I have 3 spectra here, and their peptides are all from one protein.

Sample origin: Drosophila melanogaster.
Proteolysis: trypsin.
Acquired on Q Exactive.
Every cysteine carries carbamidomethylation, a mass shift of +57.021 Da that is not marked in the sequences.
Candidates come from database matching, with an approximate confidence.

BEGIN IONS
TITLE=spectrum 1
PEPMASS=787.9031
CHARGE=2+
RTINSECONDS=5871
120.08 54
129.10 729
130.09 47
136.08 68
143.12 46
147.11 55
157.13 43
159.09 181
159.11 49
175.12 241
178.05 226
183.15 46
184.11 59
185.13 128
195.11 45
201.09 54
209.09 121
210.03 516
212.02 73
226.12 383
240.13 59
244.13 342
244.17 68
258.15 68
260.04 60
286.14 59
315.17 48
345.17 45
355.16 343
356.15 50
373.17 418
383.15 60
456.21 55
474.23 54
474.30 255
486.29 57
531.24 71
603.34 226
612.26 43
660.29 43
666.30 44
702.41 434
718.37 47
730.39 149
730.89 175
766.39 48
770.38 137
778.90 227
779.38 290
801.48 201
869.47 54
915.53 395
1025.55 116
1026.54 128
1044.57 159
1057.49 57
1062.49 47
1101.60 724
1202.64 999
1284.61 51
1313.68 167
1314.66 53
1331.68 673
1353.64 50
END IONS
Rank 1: DKETGENVVESIVR
Certainty: high
Not ruled out: n/a
Annotation:
ion	m/z
y11+	1202.64
y10+	1101.60
y12+	1331.68
y6+	702.41
b3+	373.17
y8+	915.53
b2-H2O+	226.12
b3-H2O+	355.16
b2+	244.13
y4+	474.30
y1+	175.12
p-H2O++	778.90
y5+	603.34
y7+	801.48
y13++ iso1	730.89
y12-H2O+	1313.68
y9+	1044.57
y13++	730.39
b5+	531.24
int KE	258.15
int KE-H2O	240.13
b4-H2O+	456.21
y12-NH3+	1314.66
b3-NH3+	356.15
a3+	345.17
b6+	660.29

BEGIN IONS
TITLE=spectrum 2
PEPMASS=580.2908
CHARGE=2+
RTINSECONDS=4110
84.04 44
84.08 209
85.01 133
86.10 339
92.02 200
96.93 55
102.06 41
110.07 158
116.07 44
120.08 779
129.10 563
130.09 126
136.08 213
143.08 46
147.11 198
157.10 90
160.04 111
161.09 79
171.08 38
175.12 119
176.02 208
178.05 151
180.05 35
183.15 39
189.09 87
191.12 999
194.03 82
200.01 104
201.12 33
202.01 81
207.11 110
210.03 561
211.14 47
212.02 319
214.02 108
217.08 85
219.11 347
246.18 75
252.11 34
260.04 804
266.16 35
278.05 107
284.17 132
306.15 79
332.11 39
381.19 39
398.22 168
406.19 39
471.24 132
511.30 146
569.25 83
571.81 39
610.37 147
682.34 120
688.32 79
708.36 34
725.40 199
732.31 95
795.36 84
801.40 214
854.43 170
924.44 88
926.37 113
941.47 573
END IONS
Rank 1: AFSEDVLNHK
Certainty: high
Not ruled out: n/a
Annotation:
ion	m/z
a2+	191.12
Imm-F	120.08
y8+	941.47
y1-H2O+	129.10
b2+	219.11
Imm-L/I	86.10
Imm-K-NH3	84.08
y6+	725.40
y1+	147.11
y7+	854.43
y3+	398.22
Imm-H	110.07
y5+	610.37
y4+	511.30
y2+	284.17
y8++	471.24
y1-NH3+	130.09
y8-NH3+	924.44
int SE-CO	189.09
int SE	217.08
b3+	306.15
Imm-E-H2O	84.04
Imm-E	102.06
y3-NH3+	381.19
int SED	332.11
y2-H2O+	266.16
y6-NH3+	708.36
int NH	252.11

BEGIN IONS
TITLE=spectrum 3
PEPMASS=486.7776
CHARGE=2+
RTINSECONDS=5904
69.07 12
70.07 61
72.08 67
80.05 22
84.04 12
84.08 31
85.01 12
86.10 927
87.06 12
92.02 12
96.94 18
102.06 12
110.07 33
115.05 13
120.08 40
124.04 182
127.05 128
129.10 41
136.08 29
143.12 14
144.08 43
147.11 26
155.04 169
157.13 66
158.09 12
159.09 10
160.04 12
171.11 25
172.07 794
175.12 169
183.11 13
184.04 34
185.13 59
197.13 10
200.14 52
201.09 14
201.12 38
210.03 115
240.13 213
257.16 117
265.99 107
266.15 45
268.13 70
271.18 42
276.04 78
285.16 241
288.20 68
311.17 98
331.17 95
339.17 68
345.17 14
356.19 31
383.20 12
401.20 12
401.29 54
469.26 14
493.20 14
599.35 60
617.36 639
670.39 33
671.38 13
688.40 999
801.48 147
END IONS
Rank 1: GNIAESLLR
Certainty: high
Not ruled out: n/a
Annotation:
ion	m/z
y6+	688.40
Imm-L/I	86.10
b2+	172.07
y5+	617.36
b3+	285.16
y1+	175.12
b2-NH3+	155.04
y7+	801.48
a3+	257.16
b3-NH3+	268.13
b4-NH3+	339.17
y2+	288.20
int IA-CO	157.13
y5-H2O+	599.35
int IA	185.13
y3+	401.29
a2+	144.08
y2-NH3+	271.18
int SL	201.12
y6-H2O+	670.39
b4+	356.19
int AE	201.09
int SL-H2O	183.11
Imm-E-H2O	84.04
Imm-N	87.06
Imm-E	102.06
int IAES	401.20
y1-NH3+	158.09

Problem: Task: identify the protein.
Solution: Staphylococcal nuclease domain-containing protein 1 (Tudor-SN, Q9W0S7).

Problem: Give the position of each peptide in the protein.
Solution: DKETGENVVESIVR (118-131), GNIAESLLR (287-295), AFSEDVLNHK (834-843).

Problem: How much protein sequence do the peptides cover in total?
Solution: 33 of the 926 residues, or 4%.